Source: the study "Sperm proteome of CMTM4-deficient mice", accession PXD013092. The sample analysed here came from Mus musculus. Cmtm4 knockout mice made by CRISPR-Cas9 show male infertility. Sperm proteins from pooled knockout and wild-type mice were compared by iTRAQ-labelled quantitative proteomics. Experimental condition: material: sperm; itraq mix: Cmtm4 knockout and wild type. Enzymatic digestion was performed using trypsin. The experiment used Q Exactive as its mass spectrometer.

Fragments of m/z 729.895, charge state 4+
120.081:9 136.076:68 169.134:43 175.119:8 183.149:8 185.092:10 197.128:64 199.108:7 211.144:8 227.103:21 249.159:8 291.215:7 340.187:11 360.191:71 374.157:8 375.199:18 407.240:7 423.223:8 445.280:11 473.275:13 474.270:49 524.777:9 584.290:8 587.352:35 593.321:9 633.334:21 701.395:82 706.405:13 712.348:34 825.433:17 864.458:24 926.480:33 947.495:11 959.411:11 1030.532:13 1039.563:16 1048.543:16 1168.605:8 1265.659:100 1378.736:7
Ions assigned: imm. Y = 136.076; internal-PV-CO = 169.134; y1 = 175.119; internal-IP-CO = 183.149; internal-PV = 197.128; internal-PE-CO = 199.108; internal-IP = 211.144; internal-PE = 227.103; internal-LPE = 340.187; internal-PVY = 360.191; b2 = 375.199; internal-IPVY = 473.275; b3 = 474.270; y5 = 584.290; b4 = 587.352; y12(2+) = 633.334; b5 = 701.395; y7 = 712.348; y8 = 825.433; b6 = 864.458; y9 = 926.480; b7-H2O = 947.495; y10 = 1039.563; b8-H2O = 1048.543; y11 = 1168.605; y12 = 1265.659; y13 = 1378.736
First choice: [iTRAQ4plex]-TEVLNYTTIPVYLPEITIGAHQGSR
Match probability: 0.99
Modified residues: an iTRAQ 4-plex tag on the N-terminus; Elemental formula: C129[13C]3H210N33[15N]O40; Explained intensity: 87%; Bond coverage: 14 of 24; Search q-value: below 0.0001; Precursor neutral mass: 2915.551 Da